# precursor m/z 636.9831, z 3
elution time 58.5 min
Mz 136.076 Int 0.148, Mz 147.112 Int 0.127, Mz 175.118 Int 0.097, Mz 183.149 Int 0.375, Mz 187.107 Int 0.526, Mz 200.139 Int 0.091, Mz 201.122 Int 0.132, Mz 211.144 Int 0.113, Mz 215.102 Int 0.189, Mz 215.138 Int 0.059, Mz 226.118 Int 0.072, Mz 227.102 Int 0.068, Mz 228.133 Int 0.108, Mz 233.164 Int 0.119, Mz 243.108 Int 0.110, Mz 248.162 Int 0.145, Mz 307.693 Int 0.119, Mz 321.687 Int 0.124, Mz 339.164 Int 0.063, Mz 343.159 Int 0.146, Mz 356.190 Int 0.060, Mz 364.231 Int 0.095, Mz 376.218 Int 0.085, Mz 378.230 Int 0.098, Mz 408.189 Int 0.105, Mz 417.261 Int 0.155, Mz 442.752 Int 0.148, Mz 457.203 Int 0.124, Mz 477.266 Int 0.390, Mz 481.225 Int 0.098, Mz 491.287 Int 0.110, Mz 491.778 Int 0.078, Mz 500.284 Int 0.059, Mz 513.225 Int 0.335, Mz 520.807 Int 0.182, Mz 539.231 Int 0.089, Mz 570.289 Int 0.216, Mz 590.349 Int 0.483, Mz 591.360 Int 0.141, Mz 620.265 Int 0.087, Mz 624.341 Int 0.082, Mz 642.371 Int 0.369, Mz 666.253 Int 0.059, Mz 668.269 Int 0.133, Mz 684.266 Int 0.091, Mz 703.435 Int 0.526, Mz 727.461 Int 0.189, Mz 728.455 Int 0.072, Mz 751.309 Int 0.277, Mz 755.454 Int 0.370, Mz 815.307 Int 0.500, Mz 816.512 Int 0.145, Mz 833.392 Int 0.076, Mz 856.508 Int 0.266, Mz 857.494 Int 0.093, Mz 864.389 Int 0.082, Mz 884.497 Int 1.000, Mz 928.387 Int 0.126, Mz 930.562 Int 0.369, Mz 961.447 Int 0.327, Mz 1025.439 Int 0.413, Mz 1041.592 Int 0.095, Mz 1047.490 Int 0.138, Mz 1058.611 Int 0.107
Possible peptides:
1. FLRPQLEPIM[Oxidation]EMC[Carbamidomethyl]TK - 65%
2. FLRPQLEPIMEM[Oxidation]C[Carbamidomethyl]TK - 35%
Source protein: TOG domain-containing protein (100114314, A0A7M7G908); Residues: 248-262; Organism: Nasonia vitripennis; Precursor neutral mass: 1907.927 Da
Peak labels, assuming the first:
  147.112 y1
  248.162 y2
  408.189 y3
  539.231 y4
  668.269 y5
  815.307 y6
  928.387 y7
  1025.439 y8
  513.225 y8²⁺
  417.261 b3
  642.371 b5
  321.687 b5²⁺
  755.454 b6
  378.230 b6²⁺
  884.497 b7
  442.752 b7²⁺
  751.309 y6-CH4SO
  864.389 y7-CH4SO
  961.447 y8-CH4SO
  481.225 y8-CH4SO²⁺
  233.164 a2
  727.461 a6
Probably co-isolated: DVQNLIITQTK (2+), giving b2 215.102, b3 343.159, y3 376.218, b4 457.203, y4 477.266, b5 570.289, y5 590.349, y6 703.435, y7 816.512, y8 930.562, y9 1058.611

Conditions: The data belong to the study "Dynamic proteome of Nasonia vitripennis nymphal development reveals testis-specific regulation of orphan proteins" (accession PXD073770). The sample comes from Nasonia vitripennis. Proteolytic enzyme: trypsin. Spectrometer: Q Exactive HF.